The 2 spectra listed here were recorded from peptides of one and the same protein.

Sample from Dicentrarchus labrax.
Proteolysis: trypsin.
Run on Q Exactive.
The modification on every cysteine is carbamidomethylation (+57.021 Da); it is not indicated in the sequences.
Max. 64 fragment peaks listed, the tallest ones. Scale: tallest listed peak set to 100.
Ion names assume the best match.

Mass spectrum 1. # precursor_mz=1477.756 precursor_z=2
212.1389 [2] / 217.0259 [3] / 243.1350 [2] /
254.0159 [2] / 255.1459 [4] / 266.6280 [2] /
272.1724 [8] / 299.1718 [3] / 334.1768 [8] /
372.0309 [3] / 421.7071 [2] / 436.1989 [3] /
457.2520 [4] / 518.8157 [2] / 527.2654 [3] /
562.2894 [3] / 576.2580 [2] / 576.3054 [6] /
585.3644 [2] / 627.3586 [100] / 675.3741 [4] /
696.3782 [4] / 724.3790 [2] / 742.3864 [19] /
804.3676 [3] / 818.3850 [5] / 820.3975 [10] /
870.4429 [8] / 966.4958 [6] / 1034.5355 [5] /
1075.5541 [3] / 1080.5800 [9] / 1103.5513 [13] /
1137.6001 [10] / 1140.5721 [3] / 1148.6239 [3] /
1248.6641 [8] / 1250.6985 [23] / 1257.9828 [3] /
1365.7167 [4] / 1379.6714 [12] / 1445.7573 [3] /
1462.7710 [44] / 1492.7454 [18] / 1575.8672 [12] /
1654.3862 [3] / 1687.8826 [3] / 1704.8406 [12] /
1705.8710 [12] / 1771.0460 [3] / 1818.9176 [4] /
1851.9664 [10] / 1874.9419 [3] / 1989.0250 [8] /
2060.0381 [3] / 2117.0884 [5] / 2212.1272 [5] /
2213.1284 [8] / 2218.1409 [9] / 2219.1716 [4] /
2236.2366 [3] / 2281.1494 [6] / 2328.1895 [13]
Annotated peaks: y2 272.1724; y4 457.2520; y6 627.3586; y7 742.3864; y9 870.4429; y11 1080.5800; y12 1137.6001; y13 1250.6985; y14 1365.7167; y15 1462.7710; y16 1575.8672; y18 1851.9664; y19 1989.0250; y20 2060.0381; y21 2117.0884; y22^2 1140.5721; b3 334.1768; b5 576.3054; b6 675.3741; b9 966.4958; b10 1103.5513; b12 1379.6714; b13 1492.7454; b15 1704.8406; b17 1874.9419; b21 2213.1284; b22 2328.1895; y2-NH3 255.1459; y15-NH3 1445.7573; y17-NH3 1687.8826; a10 1075.5541; LE internal 243.1350; LAN internal 299.1718; HFEL internal 527.2654
Candidate: GYILEVYGAHFELPDLGPIGAN[+0.9840]GLANPR
Conf.: near certain

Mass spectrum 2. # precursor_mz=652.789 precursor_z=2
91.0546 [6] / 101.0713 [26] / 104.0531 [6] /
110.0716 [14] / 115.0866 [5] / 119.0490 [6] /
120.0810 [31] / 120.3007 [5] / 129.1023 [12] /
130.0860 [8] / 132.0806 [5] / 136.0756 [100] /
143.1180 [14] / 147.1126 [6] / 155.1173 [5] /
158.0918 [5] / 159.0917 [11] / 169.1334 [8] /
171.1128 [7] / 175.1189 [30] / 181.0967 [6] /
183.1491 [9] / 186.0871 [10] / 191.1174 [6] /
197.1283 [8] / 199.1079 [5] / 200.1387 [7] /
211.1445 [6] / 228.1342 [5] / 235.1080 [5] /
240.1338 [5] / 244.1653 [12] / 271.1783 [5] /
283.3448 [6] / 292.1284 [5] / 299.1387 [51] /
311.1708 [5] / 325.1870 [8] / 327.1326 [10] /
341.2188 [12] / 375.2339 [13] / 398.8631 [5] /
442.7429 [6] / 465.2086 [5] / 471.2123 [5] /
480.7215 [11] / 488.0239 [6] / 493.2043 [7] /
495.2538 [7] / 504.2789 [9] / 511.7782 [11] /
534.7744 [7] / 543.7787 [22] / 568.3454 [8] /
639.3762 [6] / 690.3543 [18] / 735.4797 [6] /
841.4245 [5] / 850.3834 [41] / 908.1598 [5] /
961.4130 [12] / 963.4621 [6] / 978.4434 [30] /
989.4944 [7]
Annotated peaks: y1 175.1189; y3 375.2339; y4 504.2789; y5 690.3543; y6 850.3834; y7 978.4434; b2 327.1326; y1-NH3 158.0918; y2-NH3 271.1783; y7-NH3 961.4130; y7-H2O^2 480.7215; a2 299.1387; YQ internal 292.1284; Q immonium 101.0713; Y immonium 136.0756; W immonium 159.0917
Candidate: YYQCWESLR
Conf.: near certain

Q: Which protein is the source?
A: Homogentisate 1,2-dioxygenase (hgd, A0A8C4HIJ2).

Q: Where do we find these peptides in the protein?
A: GYILEVYGAHFELPDLGPIGANGLANPR (210-237), YYQCWESLR (435-443).

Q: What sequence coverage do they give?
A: Coverage 8% (37/455 residues).